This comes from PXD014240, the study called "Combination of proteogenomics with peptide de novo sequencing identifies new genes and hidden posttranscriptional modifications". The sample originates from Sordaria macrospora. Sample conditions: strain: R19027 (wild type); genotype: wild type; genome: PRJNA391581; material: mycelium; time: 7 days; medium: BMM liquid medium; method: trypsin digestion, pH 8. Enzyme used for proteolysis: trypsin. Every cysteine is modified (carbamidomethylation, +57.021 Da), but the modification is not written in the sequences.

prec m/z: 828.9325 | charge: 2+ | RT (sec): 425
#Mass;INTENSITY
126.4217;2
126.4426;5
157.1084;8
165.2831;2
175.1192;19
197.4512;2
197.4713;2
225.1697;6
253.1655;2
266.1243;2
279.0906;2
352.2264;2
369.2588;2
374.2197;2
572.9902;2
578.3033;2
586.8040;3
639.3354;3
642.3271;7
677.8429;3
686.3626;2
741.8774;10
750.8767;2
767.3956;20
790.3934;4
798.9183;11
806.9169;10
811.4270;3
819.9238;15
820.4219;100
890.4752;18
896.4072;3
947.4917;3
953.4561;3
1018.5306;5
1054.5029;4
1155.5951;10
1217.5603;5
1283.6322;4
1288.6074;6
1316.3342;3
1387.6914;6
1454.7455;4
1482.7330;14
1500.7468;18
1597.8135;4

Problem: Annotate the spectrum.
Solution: y_1 +R 175.1192, y_3 +AQ 374.2197, y_5 +HQ 639.3354, y_7 +GA 767.3956, y_9 +GE 953.4561, y_10 +T 1054.5029, y_11 +Y 1217.5603, y_12 +A 1288.6074, y_13 +V 1387.6914, y_14 +I 1500.7468, y_14++ 750.8767, b_3 +RIV 369.2588, b_8 890.4752, b_9 +G 947.4917, b_10 +A 1018.5306, b_11 +H 1155.5951, b_11++ 578.3033, b_12 +Q 1283.6322, b_12++ 642.3271, b_13++ +A 677.8429, b_14 +Q 1482.7330, b_14++ 741.8774, y_1-H2O 157.1084, b_2-NH3 253.1655, a_14 1454.7455, p-H2O++ 819.9238, p-NH3++ 820.4219, internal-HQ 266.1243

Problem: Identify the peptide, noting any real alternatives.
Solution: RIVAYTGEGAHQAQR
Probability correct: 0.99